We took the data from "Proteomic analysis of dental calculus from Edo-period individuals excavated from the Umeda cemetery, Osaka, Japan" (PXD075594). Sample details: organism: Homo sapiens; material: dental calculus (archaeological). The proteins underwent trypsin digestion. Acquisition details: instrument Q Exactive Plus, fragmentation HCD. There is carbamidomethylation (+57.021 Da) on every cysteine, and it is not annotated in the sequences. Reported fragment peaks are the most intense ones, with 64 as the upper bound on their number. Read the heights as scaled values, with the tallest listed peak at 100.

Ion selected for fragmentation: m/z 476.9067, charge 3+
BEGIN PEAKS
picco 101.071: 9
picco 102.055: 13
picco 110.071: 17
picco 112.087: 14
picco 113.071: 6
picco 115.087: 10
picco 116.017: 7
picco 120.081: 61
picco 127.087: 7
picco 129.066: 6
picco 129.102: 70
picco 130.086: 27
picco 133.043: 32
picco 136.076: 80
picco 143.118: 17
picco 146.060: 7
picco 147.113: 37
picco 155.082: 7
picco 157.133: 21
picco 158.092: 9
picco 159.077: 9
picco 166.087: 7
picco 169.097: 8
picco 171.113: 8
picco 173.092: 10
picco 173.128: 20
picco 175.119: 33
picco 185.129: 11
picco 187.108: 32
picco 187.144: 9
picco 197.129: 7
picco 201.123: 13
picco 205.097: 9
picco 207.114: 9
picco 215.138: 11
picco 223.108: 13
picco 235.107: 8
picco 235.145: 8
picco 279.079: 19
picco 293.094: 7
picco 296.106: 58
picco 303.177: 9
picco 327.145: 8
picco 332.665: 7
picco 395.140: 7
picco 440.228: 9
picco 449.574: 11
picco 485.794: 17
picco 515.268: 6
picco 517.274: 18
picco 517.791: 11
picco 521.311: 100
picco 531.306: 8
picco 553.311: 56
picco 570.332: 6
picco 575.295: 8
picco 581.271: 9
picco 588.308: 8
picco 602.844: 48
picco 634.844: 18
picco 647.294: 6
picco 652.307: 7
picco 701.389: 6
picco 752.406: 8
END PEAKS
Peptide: CYALRIASTM(ox)AR - very strong
PTMs: oxidation on M10 | Elemental formula: C59H101N19O18S2 | Theoretical neutral mass: 1427.7013 Da | Mass error: -2.1 ppm | Order not shown by the fragments: L4-R5, S8-A11
Marked peaks: y1 at 175.119, y5 at 581.271, y6 at 652.307, y9++ at 517.791, y10++ at 553.311, y11++ at 634.844, b3 at 395.140, b5++ at 332.665, y1-NH3 at 158.092, y5-CH4SO at 517.274, y6-CH4SO at 588.308, y7-CH4SO at 701.389, y9-CH4SO++ at 485.794, y10-CH4SO++ at 521.311, y11-CH4SO++ at 602.844, b5-NH3 at 647.294, a1 at 133.043, a2 at 296.106, Imm-R-NH3 at 112.087, Imm-Y at 136.076